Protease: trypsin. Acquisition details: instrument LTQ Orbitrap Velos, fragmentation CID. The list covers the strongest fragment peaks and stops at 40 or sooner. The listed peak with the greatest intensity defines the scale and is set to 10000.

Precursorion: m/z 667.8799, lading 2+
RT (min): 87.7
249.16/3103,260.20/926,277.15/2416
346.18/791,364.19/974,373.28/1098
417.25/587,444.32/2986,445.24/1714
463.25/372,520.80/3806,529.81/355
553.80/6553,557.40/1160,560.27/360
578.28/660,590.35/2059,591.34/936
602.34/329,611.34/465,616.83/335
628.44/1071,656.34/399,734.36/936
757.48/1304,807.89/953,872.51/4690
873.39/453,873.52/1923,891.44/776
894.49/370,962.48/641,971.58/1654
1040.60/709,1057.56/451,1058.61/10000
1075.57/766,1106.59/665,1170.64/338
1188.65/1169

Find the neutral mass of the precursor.
1333.745 Da, from (m/z − 1.00728) × 2.

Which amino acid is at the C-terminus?
K (lysine).

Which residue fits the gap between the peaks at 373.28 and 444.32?
Taking the difference yields 71.04, in agreement with alanine (A), residue mass 71.04.

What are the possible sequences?
1. LYSVDEAIALIK - high, 99%

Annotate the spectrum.
249.16 = a2, 260.20 = y2, 277.15 = b2, 346.18 = b3-H2O, 364.19 = b3, 373.28 = y3, 444.32 = y4, 445.24 = b4-H2O, 463.25 = b4, 520.80 = y10-H2O^2+, 529.81 = y10^2+, 557.40 = y5, 560.27 = b5-H2O, 578.28 = b5, 602.34 = y11-H2O^2+, 611.34 = y11^2+, 628.44 = y6, 757.48 = y7, 872.51 = y8, 891.44 = b8, 962.48 = b9, 971.58 = y9, 1040.60 = y10-H2O, 1058.61 = y10, 1075.57 = b10, 1170.64 = b11-H2O, 1188.65 = b11